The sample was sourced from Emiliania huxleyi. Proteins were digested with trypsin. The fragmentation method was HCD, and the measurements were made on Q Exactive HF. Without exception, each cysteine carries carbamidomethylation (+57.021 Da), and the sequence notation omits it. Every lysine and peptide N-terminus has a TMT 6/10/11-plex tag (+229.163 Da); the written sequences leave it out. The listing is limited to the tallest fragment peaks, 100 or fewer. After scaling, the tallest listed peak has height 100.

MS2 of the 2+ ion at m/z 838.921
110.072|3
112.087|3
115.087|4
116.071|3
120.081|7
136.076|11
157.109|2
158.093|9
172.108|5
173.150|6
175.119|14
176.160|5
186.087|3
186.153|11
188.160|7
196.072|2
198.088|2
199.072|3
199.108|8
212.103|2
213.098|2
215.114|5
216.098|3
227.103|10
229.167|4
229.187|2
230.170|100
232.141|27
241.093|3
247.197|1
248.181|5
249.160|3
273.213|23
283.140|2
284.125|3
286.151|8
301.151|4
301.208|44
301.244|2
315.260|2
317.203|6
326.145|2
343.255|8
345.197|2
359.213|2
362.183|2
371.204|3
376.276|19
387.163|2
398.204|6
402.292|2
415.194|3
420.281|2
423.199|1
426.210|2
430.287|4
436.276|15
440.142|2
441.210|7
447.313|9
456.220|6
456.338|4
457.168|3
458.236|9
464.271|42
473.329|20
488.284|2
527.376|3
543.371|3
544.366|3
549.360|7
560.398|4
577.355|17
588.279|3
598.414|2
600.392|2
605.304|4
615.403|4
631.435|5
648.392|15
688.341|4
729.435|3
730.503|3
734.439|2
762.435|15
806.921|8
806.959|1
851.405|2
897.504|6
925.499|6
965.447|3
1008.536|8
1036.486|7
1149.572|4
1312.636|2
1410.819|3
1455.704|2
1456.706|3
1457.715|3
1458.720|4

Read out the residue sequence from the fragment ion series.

Precursor record: m/z 838.921 | charge 2+ | neutral mass 1675.827 Da.

y ladder (C-terminus first), start = water + proton (19.018):
y1 175.119: +156.101 = R
y2 232.141: +57.022 = G
y4 458.236: +226.095 = a gap (could be E + P, in either order)
y5 605.304: +147.068 = F
Interval from the last y ion to the full peptide (MH+): 1071.53 = a gap of unknown composition

b series, read from the N-terminus, starting from a proton (1.007):
b1 301.208: +300.201 = A with the terminal +229.16
b2 464.271: +163.063 = Y
b3 577.355: +113.084 = L/I
b4 648.392: +71.037 = A
b5 762.435: +114.043 = N
b6 925.499: +163.064 = Y

Between the cleavages of b 925.499 and y 605.304, by the precursor mass: 147.04 = M(+15.99)

What the steps support is AYLANYM(ox)F(226.095 Da)GR; they leave the rest open. Mass does not tell L from I, so L stands for either.

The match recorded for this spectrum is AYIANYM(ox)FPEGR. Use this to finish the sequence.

The gap of 226.095 is PE, calculated 226.095.
The peptide's calculated mass is 1675.823 Da.

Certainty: 99%
Assigned peaks: 112.087 [imm(R-NH3)], 120.081 [imm(F)], 136.076 [imm(Y)], 157.109 [y1-H2O], 158.093 [y1-NH3], 175.119 [y1], 215.114 [y2-NH3], 230.170 [cleaved tag], 232.141 [y2], 273.213 [a1], 284.125 [PEG internal], 301.208 [b1], 436.276 [a2], 441.210 [y4-NH3], 458.236 [y4], 464.271 [b2], 549.360 [a3], 577.355 [b3], 588.279 [y5-NH3], 605.304 [y5], 648.392 [b4], 688.341 [y6-CH4SO], 734.439 [a5], 762.435 [b5], 806.921 [precursor-CH4SO²⁺], 851.405 [y7-CH4SO], 897.504 [a6], 925.499 [b6], 965.447 [y8-CH4SO], 1008.536 [b7-CH4SO], 1036.486 [y9-CH4SO], 1149.572 [y10-CH4SO], 1312.636 [y11-CH4SO]